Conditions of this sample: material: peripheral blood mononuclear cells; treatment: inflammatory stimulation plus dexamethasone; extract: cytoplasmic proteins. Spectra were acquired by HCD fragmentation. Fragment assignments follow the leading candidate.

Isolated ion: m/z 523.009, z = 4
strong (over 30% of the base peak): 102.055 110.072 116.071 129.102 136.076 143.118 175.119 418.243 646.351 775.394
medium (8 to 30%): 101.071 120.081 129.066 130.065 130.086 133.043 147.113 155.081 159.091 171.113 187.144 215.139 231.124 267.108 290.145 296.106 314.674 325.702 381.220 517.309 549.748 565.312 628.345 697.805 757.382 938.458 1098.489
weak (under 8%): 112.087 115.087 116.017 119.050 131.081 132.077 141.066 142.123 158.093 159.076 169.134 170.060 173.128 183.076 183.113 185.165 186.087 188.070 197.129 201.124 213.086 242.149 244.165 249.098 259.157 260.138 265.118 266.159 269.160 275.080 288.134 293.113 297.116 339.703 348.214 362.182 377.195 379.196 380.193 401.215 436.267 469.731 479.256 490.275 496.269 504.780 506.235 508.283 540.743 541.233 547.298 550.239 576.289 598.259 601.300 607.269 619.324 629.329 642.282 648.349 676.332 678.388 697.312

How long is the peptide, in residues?
It has 17 residues.

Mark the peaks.
101.07 immonium Q
102.06 immonium E
110.07 immonium H
112.09 immonium R-NH3
133.04 immonium C(cam)
136.08 immonium Y
143.12 a2+
158.09 y1-NH3+
171.11 b2+
175.12 y1+
186.09 internal AN
242.15 internal LQ
249.10 internal HE-H2O
259.16 y4++
265.12 internal YE-CO
266.16 internal KH
267.11 internal HE
275.08 internal NC[Carbamidomethyl]
290.15 y2+
293.11 internal YE
314.67 y5-H2O++
339.70 b6++
362.18 internal HEL-H2O
379.20 y6-H2O++
380.19 internal HEL
401.22 y3-NH3+
418.24 y3+
436.27 b4+
469.73 y7++
496.27 b9++
517.31 y4+
540.74 y8-H2O++
541.23 y8-NH3++
547.30 b5-H2O+
549.75 y8++
565.31 b5+
576.29 b10++
598.26 y9-NH3++
628.35 y5-H2O+
629.33 y5-NH3+
642.28 y10++
646.35 y5+
678.39 b6+
697.31 y11-H2O++
697.81 y11-NH3++
757.38 y6-H2O+
775.39 y6+
938.46 y7+
1098.49 y8+

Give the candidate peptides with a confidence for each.
GIKHELQANC[Carbamidomethyl]YEEVKDR
Assignment confidence: 0.99
Not ruled out: none found

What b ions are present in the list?
b2, b4, b5, b6, b9 and b10.

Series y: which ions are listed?
y1, y2, y3, y4, y5, y6, y7, y8 and y10.